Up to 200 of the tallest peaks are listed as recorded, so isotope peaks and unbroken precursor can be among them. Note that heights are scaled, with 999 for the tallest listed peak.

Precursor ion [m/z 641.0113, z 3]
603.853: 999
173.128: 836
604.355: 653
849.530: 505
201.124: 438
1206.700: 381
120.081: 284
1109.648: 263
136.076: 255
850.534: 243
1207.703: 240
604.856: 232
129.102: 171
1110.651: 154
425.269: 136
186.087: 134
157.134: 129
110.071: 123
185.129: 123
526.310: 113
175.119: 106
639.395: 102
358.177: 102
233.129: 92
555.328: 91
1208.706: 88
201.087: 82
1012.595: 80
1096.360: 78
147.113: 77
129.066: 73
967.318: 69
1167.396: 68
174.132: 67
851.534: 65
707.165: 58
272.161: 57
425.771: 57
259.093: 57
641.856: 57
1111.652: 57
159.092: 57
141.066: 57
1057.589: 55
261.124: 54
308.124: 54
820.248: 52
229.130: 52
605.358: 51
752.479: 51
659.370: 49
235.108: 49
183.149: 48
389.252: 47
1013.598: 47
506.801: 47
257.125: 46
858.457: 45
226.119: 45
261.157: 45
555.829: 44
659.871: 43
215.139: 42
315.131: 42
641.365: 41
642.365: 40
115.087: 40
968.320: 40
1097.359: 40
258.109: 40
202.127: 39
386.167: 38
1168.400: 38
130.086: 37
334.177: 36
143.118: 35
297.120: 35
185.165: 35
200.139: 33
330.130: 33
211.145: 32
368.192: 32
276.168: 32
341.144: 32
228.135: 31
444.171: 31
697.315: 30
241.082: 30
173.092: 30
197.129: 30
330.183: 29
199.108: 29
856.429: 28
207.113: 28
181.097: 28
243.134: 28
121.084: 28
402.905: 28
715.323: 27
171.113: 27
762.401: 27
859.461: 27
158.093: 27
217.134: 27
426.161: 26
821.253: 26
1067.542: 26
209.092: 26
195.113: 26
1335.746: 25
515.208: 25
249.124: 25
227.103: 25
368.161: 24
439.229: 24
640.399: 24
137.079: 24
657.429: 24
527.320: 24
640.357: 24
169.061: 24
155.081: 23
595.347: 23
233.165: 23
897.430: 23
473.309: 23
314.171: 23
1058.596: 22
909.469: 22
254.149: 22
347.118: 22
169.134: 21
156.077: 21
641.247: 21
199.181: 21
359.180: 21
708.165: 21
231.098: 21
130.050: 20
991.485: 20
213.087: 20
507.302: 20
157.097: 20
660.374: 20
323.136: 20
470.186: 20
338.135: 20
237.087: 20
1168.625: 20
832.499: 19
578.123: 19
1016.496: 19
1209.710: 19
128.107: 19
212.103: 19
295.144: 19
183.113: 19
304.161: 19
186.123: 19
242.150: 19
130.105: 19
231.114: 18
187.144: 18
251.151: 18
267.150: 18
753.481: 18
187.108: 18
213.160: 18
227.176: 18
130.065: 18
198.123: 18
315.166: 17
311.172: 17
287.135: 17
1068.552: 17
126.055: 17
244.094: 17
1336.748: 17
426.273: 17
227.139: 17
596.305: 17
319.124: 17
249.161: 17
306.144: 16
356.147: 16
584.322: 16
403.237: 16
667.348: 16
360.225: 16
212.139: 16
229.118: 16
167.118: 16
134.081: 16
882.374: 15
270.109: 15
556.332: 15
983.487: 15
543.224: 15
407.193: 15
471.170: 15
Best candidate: SLAGGAEEPPYPILHITR
Est. probability: 99%
Modifications: none
Molecular formula: C87H137N23O26
Calculated monoisotopic mass: 1920.0105 Da
Cleavages seen: 13 of 17
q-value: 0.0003
Order not shown by the fragments: S1-L2, G4-E7
Matched peaks: 110.071 [imm H]; 129.066 [int AG]; 136.076 [imm Y]; 137.079 [imm Y isotope]; 157.134 [int LA-CO]; 158.093 [y1-NH3]; 167.118 [int PP-CO]; 173.092 [int AE-CO]; 173.128 [a2]; 174.132 [a2 isotope]; 175.119 [y1]; 183.113 [b2-H2O]; 183.149 [int PI-CO]; 185.129 [int LA]; 186.087 [int AGG]; 186.123 [y3-H2O++]; 187.144 [int IT-CO]; 195.113 [int PP]; 197.129 [int IT-H2O]; 199.108 [int EP-CO]; 199.181 [int IL-CO]; 201.087 [int AE]; 201.124 [b2]; 202.127 [b2 isotope]; 209.092 [int EP-H2O]; 211.145 [int PI]; 215.139 [int IT]; 227.103 [int EP]; 227.176 [int IL]; 231.098 [int EE-CO]; 233.129 [int PY-CO]; 241.082 [int EE-H2O]; 242.150 [int LAG]; 251.151 [int LH]; 254.149 [b3-H2O]; 257.125 [int AGGA]; 258.109 [int GAE]; 259.093 [int EE]; 261.124 [int PY]; 272.161 [b3]; 276.168 [y2]; 311.172 [b4-H2O]; 315.131 [int GGAE]; 330.130 [int AEE]; 338.135 [int EEP-H2O]; 356.147 [int EEP]; 358.177 [int PPY]; 359.180 [int PPY isotope]; 368.192 [b5-H2O]; 389.252 [y3]; 425.269 [y7++]; 425.771 [y7++ isotope]; 426.273 [y7++ 2nd isotope]; 439.229 [b6-H2O]; 506.801 [y8++]; 507.302 [y8++ isotope]; 526.310 [y4]; 555.328 [y9++]; 555.829 [y9++ isotope]; 556.332 [y9++ 2nd isotope]; 595.347 [y10-NH3++]; 603.853 [y10++]; 604.355 [y10++ isotope]; 604.856 [y10++ 2nd isotope]; 605.358 [y10++ 3rd isotope]; 639.395 [y5]; 640.399 [y5 isotope]; 659.370 [y11-H2O++]; 659.871 [y11-H2O++ isotope]; 660.374 [y11-H2O++ 2nd isotope]; 697.315 [b8-H2O]; 715.323 [b8]; 752.479 [y6]; 753.481 [y6 isotope]; 832.499 [y7-NH3]; 849.530 [y7]; 850.534 [y7 isotope]; 851.534 [y7 2nd isotope]; 1012.595 [y8]; 1013.598 [y8 isotope]; 1109.648 [y9]; 1110.651 [y9 isotope]; 1111.652 [y9 2nd isotope]; 1206.700 [y10]; 1207.703 [y10 isotope]; 1208.706 [y10 2nd isotope]; 1209.710 [y10 3rd isotope]; 1335.746 [y11]; 1336.748 [y11 isotope]

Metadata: Digestion of the proteins employed trypsin. Instrument: Orbitrap Exploris 480; fragmentation: HCD.